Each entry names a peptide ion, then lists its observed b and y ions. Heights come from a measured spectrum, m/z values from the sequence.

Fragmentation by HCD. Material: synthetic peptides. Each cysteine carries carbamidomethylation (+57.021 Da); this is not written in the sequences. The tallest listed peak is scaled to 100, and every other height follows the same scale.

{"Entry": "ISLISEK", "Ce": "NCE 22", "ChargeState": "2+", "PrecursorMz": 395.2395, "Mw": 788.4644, "ions": [[147.113,3,"y1"],[201.123,44,"b2"],[276.155,2,"y2"],[295.181,5,"y5++"],[314.207,5,"b3"],[363.187,20,"y3"],[476.271,24,"y4"],[589.356,66,"y5"],[676.388,100,"y6"]]}

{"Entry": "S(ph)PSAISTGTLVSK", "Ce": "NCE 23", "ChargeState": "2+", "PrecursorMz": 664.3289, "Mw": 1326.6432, "ions": [[147.113,5,"y1"],[234.145,22,"y2"],[265.058,16,"b2"],[333.213,8,"y3"],[352.090,7,"b3"],[423.128,17,"b4"],[446.297,4,"y4"],[453.269,3,"y9++"],[532.303,3,"y11++"],[536.212,16,"b5"],[547.345,4,"y5"],[580.830,4,"y12++"],[604.366,12,"y6"],[623.244,3,"b6"],[705.414,16,"y7"],[792.446,100,"y8"],[905.530,58,"y9"],[976.567,30,"y10"],[1063.599,7,"y11"],[1094.513,4,"b11"]]}

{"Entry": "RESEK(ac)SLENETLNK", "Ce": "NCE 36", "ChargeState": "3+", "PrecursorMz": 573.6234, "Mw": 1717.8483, "ions": [[147.113,15,"y1"],[261.156,54,"y2"],[286.151,10,"b2"],[336.669,15,"b5++"],[373.183,10,"b3"],[374.240,24,"y3"],[380.185,18,"b6++"],[475.287,32,"y4"],[501.249,38,"b8++"],[502.226,58,"b4"],[604.330,17,"y5"],[622.791,1,"b10++"],[672.331,58,"b5"],[718.373,50,"y6"],[759.363,100,"b6"],[847.416,51,"y7"],[872.447,30,"b7"],[960.500,14,"y8"],[1001.490,17,"b8"],[1047.532,11,"y9"],[1115.533,3,"b9"]]}

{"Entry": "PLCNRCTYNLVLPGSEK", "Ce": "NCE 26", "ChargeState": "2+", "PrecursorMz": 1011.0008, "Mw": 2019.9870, "ions": [[363.187,3,"y3"],[517.262,100,"y5"],[590.255,3,"b9++"],[630.346,26,"y6"],[646.797,10,"b10++"],[696.332,9,"b11++"],[729.414,5,"y7"],[752.874,8,"b12++"],[801.400,2,"b13++"],[905.932,4,"y15++"],[937.948,3,"b16++"],[1065.460,1,"b8"],[1179.503,2,"b9"],[1292.587,3,"b10"],[1391.656,19,"b11"],[1504.740,52,"b12"]]}

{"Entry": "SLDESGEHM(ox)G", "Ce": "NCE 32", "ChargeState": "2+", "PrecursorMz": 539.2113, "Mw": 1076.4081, "ions": [[201.123,47,"b2"],[223.075,5,"y2"],[316.150,19,"b3"],[360.134,24,"y3"],[489.176,4,"y4"],[546.198,19,"y5"],[633.230,38,"y6"],[762.272,15,"y7"],[877.299,100,"y8"]]}